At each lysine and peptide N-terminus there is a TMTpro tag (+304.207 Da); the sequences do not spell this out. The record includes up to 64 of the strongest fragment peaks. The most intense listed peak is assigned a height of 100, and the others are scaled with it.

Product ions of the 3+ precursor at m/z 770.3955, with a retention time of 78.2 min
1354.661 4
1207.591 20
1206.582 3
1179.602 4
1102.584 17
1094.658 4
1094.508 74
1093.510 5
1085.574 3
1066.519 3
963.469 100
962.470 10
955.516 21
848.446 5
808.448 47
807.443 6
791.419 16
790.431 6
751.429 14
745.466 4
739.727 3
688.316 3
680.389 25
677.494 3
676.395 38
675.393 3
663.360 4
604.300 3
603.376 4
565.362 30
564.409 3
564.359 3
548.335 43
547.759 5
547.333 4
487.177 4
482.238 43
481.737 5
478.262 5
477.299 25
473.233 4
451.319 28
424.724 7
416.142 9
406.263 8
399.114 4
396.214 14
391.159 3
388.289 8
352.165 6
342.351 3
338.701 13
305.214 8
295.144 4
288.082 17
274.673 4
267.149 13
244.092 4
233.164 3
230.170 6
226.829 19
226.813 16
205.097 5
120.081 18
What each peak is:
y1+ 451.319
y2+ 565.362
y3+ 680.389
y4+ 751.429
y5+ 808.448
y6+ 955.516
y6++ 478.262
y7+ 1102.584
b1+ 406.263
b2+ 477.299
b3+ 548.335
b4+ 676.395
b5+ 791.419
b6+ 848.446
b7+ 963.469
b8+ 1094.508
b9+ 1207.591
b10+ 1354.661
y2-NH3++ 274.673
y3-NH3+ 663.360
y5-H2O+ 790.431
y5-NH3++ 396.214
a8+ 1066.519
a9+ 1179.602
internal FG 205.097
internal QD 244.092
internal FF-CO 267.149
internal DGD 288.082
internal FF 295.144
internal FFG 352.165
internal FGAD 391.159
internal QDGD 416.142
immonium F 120.081
tag ion 305.214
Interpretation: TAAQDGDMIFFGADNK
Confidence: confident, 99%
Also possible: none in contention
Molecular formula: C89[13C]14H159N21[15N]4O32S
Calculated mass: 2308.1655 Da
Mass error: -0.3 ppm
Precursor neutral mass: 2308.165 Da
Residues whose order the peaks leave open: none

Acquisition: Proteins were cut into peptides with trypsin. The data come from Orbitrap Fusion Lumos.